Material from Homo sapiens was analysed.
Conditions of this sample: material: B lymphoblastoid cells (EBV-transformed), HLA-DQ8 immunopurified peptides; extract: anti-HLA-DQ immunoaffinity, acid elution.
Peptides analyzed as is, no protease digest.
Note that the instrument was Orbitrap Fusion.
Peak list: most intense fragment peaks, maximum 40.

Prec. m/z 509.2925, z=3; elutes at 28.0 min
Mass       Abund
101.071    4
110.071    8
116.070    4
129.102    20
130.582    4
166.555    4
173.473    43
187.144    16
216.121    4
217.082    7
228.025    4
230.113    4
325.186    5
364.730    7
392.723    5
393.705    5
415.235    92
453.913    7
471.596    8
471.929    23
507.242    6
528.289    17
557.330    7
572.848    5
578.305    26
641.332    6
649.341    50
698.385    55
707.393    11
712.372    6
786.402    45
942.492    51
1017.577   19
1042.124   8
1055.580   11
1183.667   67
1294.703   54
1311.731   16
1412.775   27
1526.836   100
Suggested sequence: ITQKIGVHAFQQR (0.99)
Modified residues: none | Monoisotopic mass: 1524.8525 Da | Precursor error: +2.1 ppm | Explained intensity: 55% | Cleavages seen: 9 of 12 | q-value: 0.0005 | Protein match: Ubiquitin-like protein ISG15 (ISG15, P05161) | Protein's organism: Homo sapiens
Peak identities:
216.121  y3^2
578.305  y4
649.341  y5
786.402  y6
393.705  y6^2
942.492  y8
1055.580  y9
528.289  y9^2
1183.667  y10
1311.731  y11
1412.775  y12
471.596  y12^3
1294.703  y11-17
698.385  y12-17^2
325.186  b3-18
187.144  a2
230.113  internal-TQ
101.071  immonium Q
110.071  immonium H